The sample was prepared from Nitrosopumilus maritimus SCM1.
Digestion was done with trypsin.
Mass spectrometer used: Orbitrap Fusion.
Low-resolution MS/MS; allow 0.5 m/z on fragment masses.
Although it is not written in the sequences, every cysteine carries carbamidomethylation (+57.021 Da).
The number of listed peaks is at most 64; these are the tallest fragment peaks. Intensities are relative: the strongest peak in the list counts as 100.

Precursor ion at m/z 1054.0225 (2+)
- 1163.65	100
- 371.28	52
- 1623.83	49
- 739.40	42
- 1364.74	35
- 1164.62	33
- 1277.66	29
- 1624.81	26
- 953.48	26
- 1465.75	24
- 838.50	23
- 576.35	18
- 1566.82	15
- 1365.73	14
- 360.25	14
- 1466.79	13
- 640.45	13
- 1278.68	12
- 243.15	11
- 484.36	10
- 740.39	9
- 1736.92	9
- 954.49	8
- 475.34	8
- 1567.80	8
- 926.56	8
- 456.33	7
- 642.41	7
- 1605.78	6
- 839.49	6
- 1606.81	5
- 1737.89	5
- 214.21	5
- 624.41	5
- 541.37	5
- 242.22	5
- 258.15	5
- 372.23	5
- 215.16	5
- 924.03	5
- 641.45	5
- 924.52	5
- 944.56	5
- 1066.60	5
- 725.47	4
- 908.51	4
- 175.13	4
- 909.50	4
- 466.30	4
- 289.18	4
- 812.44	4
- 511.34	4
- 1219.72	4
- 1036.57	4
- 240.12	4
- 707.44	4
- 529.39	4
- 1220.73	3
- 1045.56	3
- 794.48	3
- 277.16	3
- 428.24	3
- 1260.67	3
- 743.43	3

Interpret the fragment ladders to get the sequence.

A neutral mass of 2106.030 Da follows from the precursor at m/z 1054.0225 with charge 2+.

y ladder, read from the C-terminal end, beginning with water plus a proton (19.018):
y1 175.13: +156.11 = R
y2 289.18: +114.05 = N
y3 360.25: +71.07 = A
y4 475.34: +115.09 = D
y5 576.35: +101.01 = T
y6 739.40: +163.05 = Y
y7 838.50: +99.10 = V
y8 953.48: +114.98 = D
y9 1066.60: +113.12 = L/I
y10 1163.65: +97.05 = P
y11 1277.66: +114.01 = N
y12 1364.74: +87.08 = S
y13 1465.75: +101.01 = T
y14 1566.82: +101.07 = T
y15 1623.83: +57.01 = G
y16 1736.92: +113.09 = L/I
Between the last y ion and the whole peptide (MH+): 370.12 = an open gap

Reading the b ions from the N-terminus, with a proton (1.007) as the start:
b2 243.15: +242.14 = possibly E + L/I, or K/Q + N (order not shown)
b3 371.28: +128.13 = K/Q
b4 484.36: +113.08 = L/I
b5 541.37: +57.01 = G
b6 642.41: +101.04 = T
b7 743.43: +101.02 = T
b9 944.56: +201.13 = possibly N + S (order not shown)

Together the steps give (242.14 Da)(K/Q)LGTTSNPLDVYTDANR, with each open stretch written as its mass. Read L as L or I.

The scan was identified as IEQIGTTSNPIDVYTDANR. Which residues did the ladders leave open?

Gap 242.14 -> IE (242.127)
Total: 2106.023 Da calculated, 2106.030 Da from the precursor.

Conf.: firm, 99%
Peak annotations:
m/z 175.13: y1
m/z 243.15: b2
m/z 289.18: y2
m/z 360.25: y3
m/z 371.28: b3
m/z 372.23: b3+i
m/z 456.33: a4
m/z 466.30: b4-18
m/z 475.34: y4
m/z 484.36: b4
m/z 541.37: b5
m/z 576.35: y5
m/z 624.41: b6-18
m/z 642.41: b6
m/z 725.47: b7-18
m/z 739.40: y6
m/z 740.39: y6+i
m/z 743.43: b7
m/z 838.50: y7
m/z 839.49: y7+i
m/z 924.03: y17-18(2+)
m/z 926.56: b9-18
m/z 944.56: b9
m/z 953.48: y8
m/z 954.49: y8+i
m/z 1066.60: y9
m/z 1163.65: y10
m/z 1164.62: y10+i
m/z 1260.67: y11-17
m/z 1277.66: y11
m/z 1278.68: y11+i
m/z 1364.74: y12
m/z 1365.73: y12+i
m/z 1465.75: y13
m/z 1466.79: y13+i
m/z 1566.82: y14
m/z 1567.80: y14+i
m/z 1605.78: y15-18
m/z 1623.83: y15
m/z 1624.81: y15+i
m/z 1736.92: y16
m/z 1737.89: y16+i